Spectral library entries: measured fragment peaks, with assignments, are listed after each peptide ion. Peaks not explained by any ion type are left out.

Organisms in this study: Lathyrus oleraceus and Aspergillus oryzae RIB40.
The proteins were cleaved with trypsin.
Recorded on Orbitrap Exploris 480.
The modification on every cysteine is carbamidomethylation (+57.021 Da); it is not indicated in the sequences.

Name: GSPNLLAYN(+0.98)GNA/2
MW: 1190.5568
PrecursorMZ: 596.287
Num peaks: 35
127.050 12 b2-H2O
136.076 49 Y immonium
145.061 23 b2
172.072 10 internal-GN
173.056 11 internal-N(+0.98)G
184.108 13 internal-PN-CO
187.071 19 y2-NH3
204.098 44 y2
207.113 19 internal-AY-CO
212.103 100 internal-PN
235.109 12 internal-AY
287.098 46 internal-N(+0.98)GN
325.187 88 internal-PNL
336.119 11 internal-YN(+0.98)G
356.156 13 b4
358.135 17 y4-H2O
359.120 70 y4-NH3
376.146 73 y4
438.270 24 internal-PNLL
441.246 19 a5
450.162 14 internal-YN(+0.98)GN
451.231 18 b5-H2O
452.216 23 b5-NH3
469.241 48 b5
509.307 28 internal-PNLLA
522.184 24 y5-NH3
539.211 100 y5
554.328 12 a6
564.318 26 b6-H2O
582.324 22 b6
593.221 14 y6-NH3
610.246 46 y6
636.340 11 b7-NH3
653.364 17 b7
672.373 14 internal-PNLLAY
Confidence: probable, 90%

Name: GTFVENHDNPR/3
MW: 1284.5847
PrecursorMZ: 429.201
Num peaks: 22
120.081 100 F immonium
131.082 33 a2
141.067 9 b2-H2O
159.076 13 b2
175.120 9 y1
272.172 10 y2
319.655 15 y5(2+)
368.158 9 y6-NH3(2+)
376.675 14 y6(2+)
386.216 19 y3
432.194 30 y7-H2O(2+)
432.689 20 y7-NH3(2+)
441.196 35 y7(2+)
441.692 14 b8-H2O(2+)
482.214 11 y8-NH3(2+)
490.729 44 y8(2+)
501.246 23 y4
564.271 17 y9(2+)
638.310 16 y5
752.348 19 y6
881.392 29 y7
882.377 11 b8-H2O
Confidence: secure, 99%

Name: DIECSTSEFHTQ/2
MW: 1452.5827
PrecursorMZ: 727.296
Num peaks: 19
129.067 8 y1-H2O
133.043 7 C(cam) immonium
147.077 10 y1
201.123 100 a2
229.118 32 b2
272.073 12 internal-EC-H2O
290.083 6 internal-EC
358.163 14 b3
367.174 7 y3-H2O
385.182 23 y3
532.252 12 y4
661.297 15 y5
748.331 20 y6
849.371 22 y7
918.399 10 y8-H2O
936.405 35 y8
1096.435 18 y9
1207.463 8 y10-H2O
1225.486 20 y10
Confidence: secure, 99%

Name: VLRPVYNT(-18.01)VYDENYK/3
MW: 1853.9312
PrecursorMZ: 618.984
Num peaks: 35
129.102 13 y1-H2O
130.087 11 y1-NH3
136.076 91 Y immonium
147.113 14 y1
155.119 15 internal-T(-18.01)V-CO
169.134 5 internal-PV-CO
183.114 6 internal-T(-18.01)V
185.165 16 a2
197.128 5 internal-PV
213.161 6 b2
245.077 6 internal-DE
279.099 8 internal-YD
310.179 14 y2
359.121 7 internal-DEN
369.260 22 b3
407.195 6 y3-NH3
424.218 13 y3
498.715 6 y8-NH3(2+)
522.182 8 internal-YDEN
535.255 10 y4-H2O
536.241 6 y4-NH3
537.385 17 a5
553.264 22 y4
565.383 49 b5
668.292 45 y5
700.457 11 a6
728.446 37 b6
814.336 6 y6-NH3
831.353 100 y6
842.493 35 b7
878.436 6 y14(2+)
925.538 6 b8
930.427 7 y7
1024.600 5 b9
1127.511 6 y9
Confidence: probable, 90%

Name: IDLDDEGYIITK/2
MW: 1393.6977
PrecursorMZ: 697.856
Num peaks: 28
129.102 11 y1-H2O
130.087 7 y1-NH3
136.076 20 Y immonium
147.113 18 y1
201.123 66 a2
229.118 100 b2
230.151 4 y2-H2O
245.078 4 internal-DE
248.160 29 y2
334.177 6 internal-GYI
342.202 6 b3
344.146 11 internal-DLD
361.245 29 y3
457.231 6 b4
459.172 4 internal-DLDD
465.158 8 internal-DEGY
473.188 4 internal-LDDE
474.329 18 y4
637.397 6 y5
694.415 35 y6
805.444 5 y7-H2O
823.456 26 y7
903.379 4 b8-H2O
921.383 10 b8
938.483 51 y8
1053.512 83 y9
1166.595 54 y10
1281.623 64 y11
Confidence: secure, 99%